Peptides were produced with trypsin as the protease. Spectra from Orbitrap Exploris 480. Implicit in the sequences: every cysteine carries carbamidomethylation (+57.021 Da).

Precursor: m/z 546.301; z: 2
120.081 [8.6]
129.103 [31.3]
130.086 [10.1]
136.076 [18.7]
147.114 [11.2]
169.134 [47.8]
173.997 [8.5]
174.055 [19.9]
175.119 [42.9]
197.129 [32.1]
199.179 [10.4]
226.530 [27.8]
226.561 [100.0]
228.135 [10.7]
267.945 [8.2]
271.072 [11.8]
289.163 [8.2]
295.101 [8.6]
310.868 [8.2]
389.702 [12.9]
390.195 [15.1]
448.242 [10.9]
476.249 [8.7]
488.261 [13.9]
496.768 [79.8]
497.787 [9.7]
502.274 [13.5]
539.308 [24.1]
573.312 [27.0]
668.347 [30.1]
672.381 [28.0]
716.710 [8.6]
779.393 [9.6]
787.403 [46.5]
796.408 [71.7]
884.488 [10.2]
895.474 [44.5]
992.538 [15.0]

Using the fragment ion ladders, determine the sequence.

The precursor is at m/z 546.301, its charge is 2+, and its neutral mass is 1090.587 Da.

From a start of water plus a proton (19.018), the y ions read from the C-terminal end:
y1 175.119: +156.101 = R
y2 289.163: +114.044 = N
y4 539.308: +250.145 = possibly H + L/I (order not shown)
y5 668.347: +129.039 = E
y6 796.408: +128.061 = Q
y7 895.474: +99.066 = V
y8 992.538: +97.064 = P
Going from the last y ion to the whole peptide (MH+): 99.06 = V

These singly charged ions give only part of the sequence: VPVQE[250.145]NR.

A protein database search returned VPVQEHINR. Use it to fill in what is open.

Gap 250.145 -> HI (250.143)
Whole peptide: calculated 1090.588 Da, measured 1090.587.

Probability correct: 99%
Annotated peaks: 175.119 = y1; 289.163 = y2; 539.308 = y4; 668.347 = y5; 796.408 = y6; 895.474 = y7; 448.242 = y7++; 992.538 = y8; 496.768 = y8++; 197.129 = b2; 389.702 = y6-H2O++; 390.195 = y6-NH3++; 488.261 = y8-NH3++; 169.134 = a2; 228.135 = int VQ